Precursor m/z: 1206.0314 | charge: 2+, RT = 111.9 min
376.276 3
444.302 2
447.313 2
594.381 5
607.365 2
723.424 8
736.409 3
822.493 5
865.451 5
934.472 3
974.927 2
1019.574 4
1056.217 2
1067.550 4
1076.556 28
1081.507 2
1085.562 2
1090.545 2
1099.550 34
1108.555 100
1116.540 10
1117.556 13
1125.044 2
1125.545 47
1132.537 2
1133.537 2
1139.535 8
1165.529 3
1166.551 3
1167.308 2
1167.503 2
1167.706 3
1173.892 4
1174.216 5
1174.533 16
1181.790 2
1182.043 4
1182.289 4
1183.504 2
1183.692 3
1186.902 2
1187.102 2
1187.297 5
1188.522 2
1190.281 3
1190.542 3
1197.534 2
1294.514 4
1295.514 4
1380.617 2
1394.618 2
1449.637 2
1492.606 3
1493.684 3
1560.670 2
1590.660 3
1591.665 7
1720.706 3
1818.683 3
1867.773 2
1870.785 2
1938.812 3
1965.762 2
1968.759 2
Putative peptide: [TMT6plex]-TIYEES[Phospho]M[Oxidation]DNT[Phospho]VEFAK[TMT6plex] (99%)
Formula: C93[13C]8H159N19[15N]2O40P2S
Calculated monoisotopic mass: 2410.0458 Da
Precursor mass error: +1.0 ppm
Explained intensity: 16%
Bonds covered: 10 of 14
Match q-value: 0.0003
Order not shown by the fragments: T1-I2, S6-D8, N9-T10
Labelled peaks: y1 376.276 | b2 444.302 | y2 447.313 | y3 594.381 | b3 607.365 | y4 723.424 | b4 736.409 | y5 822.493 | b5 865.451 | b6-H3PO4 934.472 | y7-H3PO4 1019.574 | b7-H3PO4 1081.507 | y7 1117.556 | b8 1294.514 | b8 isotope 1295.514 | b11-H3PO4 1590.660

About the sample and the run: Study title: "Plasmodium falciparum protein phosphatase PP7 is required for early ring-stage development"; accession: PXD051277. Species sampled: Plasmodium falciparum 3D7. Protease for the digest: trypsin. Acquisition details: instrument Orbitrap Eclipse, fragmentation CID.